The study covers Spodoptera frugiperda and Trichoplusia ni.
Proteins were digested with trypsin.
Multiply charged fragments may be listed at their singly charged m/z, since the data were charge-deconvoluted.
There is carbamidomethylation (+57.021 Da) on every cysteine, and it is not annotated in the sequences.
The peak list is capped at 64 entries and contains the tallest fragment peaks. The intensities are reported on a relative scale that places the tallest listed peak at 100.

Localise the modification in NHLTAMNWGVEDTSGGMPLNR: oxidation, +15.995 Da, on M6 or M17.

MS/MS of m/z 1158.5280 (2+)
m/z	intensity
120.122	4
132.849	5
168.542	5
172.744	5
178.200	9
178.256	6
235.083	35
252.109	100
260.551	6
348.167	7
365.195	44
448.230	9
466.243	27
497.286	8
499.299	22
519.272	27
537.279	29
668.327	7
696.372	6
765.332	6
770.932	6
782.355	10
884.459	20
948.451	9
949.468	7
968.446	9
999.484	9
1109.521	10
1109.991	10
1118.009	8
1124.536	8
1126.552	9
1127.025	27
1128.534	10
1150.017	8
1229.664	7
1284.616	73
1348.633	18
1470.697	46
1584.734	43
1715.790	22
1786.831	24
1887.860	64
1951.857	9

The modification is located at M17, i.e. NHLTAMNWGVEDTSGGM[+15.9949]PLNR. The assignment to M17 agrees with b7 at 782.355, y9 at 948.451 and y13 at 1348.633, while the assignment to M6 does not.

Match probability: 0.99
Identified fragments: 235.083 b2-NH3, 252.109 b2, 348.167 b3-NH3, 365.195 b3, 448.230 b4-H2O, 466.243 b4, 499.299 y4, 519.272 b5-H2O, 537.279 b5, 668.327 b6, 765.332 b7-NH3, 782.355 b7, 884.459 y9-CH4SO, 948.451 y9, 968.446 b8, 999.484 y10-CH4SO, 1124.536 b10, 1128.534 y11-CH4SO, 1150.017 p-NH3(2+), 1284.616 y13-CH4SO, 1348.633 y13, 1470.697 y14-CH4SO, 1715.790 y16-CH4SO, 1786.831 y17-CH4SO, 1887.860 y18-CH4SO, 1951.857 y18